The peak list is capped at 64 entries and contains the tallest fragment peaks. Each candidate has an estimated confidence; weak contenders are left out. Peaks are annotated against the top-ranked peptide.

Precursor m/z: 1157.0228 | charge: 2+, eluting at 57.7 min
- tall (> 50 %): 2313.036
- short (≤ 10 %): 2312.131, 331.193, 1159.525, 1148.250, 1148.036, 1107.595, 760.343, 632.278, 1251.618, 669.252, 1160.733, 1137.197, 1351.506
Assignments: 331.193 y3+, 1107.595 y11+, 1251.618 y13+, 669.252 b5+, 1148.036 p-H2O++, 2313.036 p+
Sequence: YDDFQTEYGSGSHGILPDPSK
Confidence in the match: 0.60
Precursor neutral mass: 2312.031 Da

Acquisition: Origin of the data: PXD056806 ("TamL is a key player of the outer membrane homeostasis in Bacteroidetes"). The analysed material came from Flavobacterium johnsoniae. The study asks what the TamA-like lipoprotein TamL does in the Bacteroidota Flavobacterium johnsoniae, using an IPTG-controlled TamL depletion strain. Cells were grown with IPTG (TamL expressed) or without it (TamL depleted), and outer membrane fractions and outer membrane vesicles were compared by label-free proteomics, with lipidomics and pull-downs as further analyses. Sample conditions: medium: CYE medium. The enzyme used for digestion was trypsin. The spectra were recorded on timsTOF Pro.